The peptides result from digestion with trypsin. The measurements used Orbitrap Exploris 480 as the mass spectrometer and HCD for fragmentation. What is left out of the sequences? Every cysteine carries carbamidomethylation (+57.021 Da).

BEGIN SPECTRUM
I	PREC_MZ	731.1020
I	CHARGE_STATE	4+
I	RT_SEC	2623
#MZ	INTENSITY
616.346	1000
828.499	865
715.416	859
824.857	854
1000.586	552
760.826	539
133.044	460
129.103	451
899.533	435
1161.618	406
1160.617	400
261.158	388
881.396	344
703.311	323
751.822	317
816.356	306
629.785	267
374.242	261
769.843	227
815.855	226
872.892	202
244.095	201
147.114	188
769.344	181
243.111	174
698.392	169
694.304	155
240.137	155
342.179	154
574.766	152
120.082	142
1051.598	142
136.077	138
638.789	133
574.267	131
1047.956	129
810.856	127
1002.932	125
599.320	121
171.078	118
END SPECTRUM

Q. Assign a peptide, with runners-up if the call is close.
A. EKEKDGETSGSQEDQLCTALVNQLNK - high

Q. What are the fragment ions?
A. y1 147.114 | y2 261.158 | y3 374.242 | y5 616.346 | y6 715.416 | y7 828.499 | y8 899.533 | y9 1000.586 | y10 1160.617 | b11^2 574.766 | b12^2 638.789 | b13^2 703.311 | b14^2 760.826 | b15^2 824.857 | b16^2 881.396 | y1-H2O 129.103 | y5-NH3 599.320 | y6-NH3 698.392 | b2-H2O 240.137 | b12-H2O^2 629.785 | b13-H2O^2 694.304 | b14-H2O^2 751.822 | b15-H2O^2 815.855 | b16-NH3^2 872.892 | b18-H2O^2 1002.932 | internal-NQ 243.111 | internal-DQ 244.095 | internal-VNQ 342.179 | immonium C(cam) 133.044 | b15-H2O^2 iso1 816.356 | y10 iso1 1161.618